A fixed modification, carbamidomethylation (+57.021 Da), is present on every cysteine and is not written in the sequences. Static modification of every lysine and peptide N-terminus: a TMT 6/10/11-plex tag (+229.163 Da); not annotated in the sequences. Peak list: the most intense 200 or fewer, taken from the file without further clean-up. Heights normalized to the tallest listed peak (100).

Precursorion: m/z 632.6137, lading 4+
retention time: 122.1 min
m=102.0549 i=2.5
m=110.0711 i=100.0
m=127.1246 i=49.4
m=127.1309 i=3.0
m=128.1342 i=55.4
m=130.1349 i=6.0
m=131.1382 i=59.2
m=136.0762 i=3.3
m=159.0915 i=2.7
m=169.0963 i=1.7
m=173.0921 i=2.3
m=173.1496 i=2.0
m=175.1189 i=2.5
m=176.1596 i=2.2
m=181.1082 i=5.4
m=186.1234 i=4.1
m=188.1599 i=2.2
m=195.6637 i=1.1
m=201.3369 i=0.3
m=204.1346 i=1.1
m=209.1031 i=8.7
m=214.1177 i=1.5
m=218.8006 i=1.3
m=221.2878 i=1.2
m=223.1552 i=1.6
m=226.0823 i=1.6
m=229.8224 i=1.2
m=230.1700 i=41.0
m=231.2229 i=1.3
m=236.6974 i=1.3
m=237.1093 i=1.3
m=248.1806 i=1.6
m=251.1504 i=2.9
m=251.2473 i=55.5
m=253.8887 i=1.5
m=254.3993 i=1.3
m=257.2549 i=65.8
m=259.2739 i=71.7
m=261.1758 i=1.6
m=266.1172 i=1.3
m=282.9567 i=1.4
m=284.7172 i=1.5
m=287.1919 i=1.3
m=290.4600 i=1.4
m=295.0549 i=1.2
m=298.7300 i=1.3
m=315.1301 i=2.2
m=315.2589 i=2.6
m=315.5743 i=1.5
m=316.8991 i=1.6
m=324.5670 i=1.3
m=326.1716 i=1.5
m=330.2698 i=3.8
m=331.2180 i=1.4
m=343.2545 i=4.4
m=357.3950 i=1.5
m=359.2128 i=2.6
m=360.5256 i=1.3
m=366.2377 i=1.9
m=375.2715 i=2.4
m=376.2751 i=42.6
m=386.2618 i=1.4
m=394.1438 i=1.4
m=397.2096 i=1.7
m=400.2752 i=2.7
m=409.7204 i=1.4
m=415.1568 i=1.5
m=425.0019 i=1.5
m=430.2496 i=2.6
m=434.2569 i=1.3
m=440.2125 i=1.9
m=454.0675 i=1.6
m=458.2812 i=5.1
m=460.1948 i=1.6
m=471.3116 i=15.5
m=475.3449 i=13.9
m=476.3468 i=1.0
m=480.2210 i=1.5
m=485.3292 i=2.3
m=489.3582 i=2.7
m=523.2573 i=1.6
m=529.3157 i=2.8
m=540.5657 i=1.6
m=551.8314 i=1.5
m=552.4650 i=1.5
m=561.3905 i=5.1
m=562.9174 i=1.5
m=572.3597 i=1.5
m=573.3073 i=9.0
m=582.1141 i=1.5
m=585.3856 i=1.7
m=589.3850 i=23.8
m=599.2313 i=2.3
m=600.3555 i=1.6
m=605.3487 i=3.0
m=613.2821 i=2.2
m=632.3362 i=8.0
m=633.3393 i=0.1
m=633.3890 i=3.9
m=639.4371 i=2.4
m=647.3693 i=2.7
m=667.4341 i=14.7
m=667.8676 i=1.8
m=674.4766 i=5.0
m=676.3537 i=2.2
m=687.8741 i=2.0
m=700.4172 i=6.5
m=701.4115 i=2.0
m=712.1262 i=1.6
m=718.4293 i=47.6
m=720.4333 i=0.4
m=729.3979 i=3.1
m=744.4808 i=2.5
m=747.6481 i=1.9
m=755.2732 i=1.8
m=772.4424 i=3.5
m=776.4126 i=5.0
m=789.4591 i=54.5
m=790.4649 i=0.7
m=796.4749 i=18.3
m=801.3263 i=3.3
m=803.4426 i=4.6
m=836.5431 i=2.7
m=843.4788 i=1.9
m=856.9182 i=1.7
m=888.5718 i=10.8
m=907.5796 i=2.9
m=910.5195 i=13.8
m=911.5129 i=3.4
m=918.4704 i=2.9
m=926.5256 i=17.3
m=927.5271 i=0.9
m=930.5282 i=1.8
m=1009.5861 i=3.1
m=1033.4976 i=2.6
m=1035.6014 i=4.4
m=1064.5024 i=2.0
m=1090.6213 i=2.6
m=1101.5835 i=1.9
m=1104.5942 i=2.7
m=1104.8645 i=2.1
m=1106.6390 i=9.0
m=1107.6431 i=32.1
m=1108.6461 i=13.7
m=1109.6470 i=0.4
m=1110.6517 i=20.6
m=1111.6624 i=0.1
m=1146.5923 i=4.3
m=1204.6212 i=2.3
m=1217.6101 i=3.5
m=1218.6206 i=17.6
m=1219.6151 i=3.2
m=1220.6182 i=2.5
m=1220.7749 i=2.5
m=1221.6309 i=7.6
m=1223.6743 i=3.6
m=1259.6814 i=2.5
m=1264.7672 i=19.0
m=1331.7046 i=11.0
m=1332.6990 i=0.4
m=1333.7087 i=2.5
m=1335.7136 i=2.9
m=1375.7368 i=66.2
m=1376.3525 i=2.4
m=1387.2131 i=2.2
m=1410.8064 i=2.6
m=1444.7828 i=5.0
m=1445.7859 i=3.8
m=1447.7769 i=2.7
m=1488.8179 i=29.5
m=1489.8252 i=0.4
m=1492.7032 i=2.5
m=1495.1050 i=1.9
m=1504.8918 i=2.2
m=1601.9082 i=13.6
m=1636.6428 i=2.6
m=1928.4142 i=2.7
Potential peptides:
  IDDKATASDLLHAENVK, confident
PTMs: only the fixed ones
Chemical formula: C102[13C]12H190N25[15N]3O35
Source protein: Radixin (MGAL_10B045626, A0A8B6GN93)
Protein positions: 278-294
Residues the ladder does not order: K4-T6, A7-D9
Annotation: 102.0549 immonium E, 110.0711 immonium H, 127.1246 reporter, 127.1309 reporter, 128.1342 reporter, 130.1349 reporter, 131.1382 reporter, 173.0921 int(AT), 181.1082 int(HA-28), 186.1234 int(NV-28), 209.1031 int(HA), 214.1177 int(NV), 223.1552 int(LH-28), 230.1700 cleaved tag, 251.1504 int(LH), 315.1301 int(AEN), 315.2589 a(1), 343.2545 b(1), 376.2751 y(1), 458.2812 b(2), 475.3449 y(2), 476.3468 y(2) isotope, 551.8314 b(6)^2, 572.3597 y(3)-17, 573.3073 b(3), 589.3850 y(3), 700.4172 y(4)-18, 701.4115 y(4)-17, 718.4293 y(4), 772.4424 y(5)-17, 789.4591 y(5), 790.4649 y(5) isotope, 926.5256 y(6), 927.5271 y(6) isotope, 1375.7368 b(9), 1488.8179 b(10), 1489.8252 b(10) isotope, 1601.9082 b(11)

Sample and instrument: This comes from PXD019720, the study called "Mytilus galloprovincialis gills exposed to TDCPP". The sample was obtained from Mytilus galloprovincialis. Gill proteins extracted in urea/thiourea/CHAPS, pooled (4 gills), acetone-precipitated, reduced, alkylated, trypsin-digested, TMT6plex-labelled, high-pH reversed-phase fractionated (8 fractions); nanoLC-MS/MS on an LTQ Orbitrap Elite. Experimental condition: run type: fraction series; material: gills; mixed conditions: control, solvent control (acetone) and TDCPP 10 µg/L at 7 and 28 days; extract: high pH reversed-phase peptide fraction; fraction: fraction 5. Enzyme: trypsin. Spectrometer: LTQ Orbitrap Elite.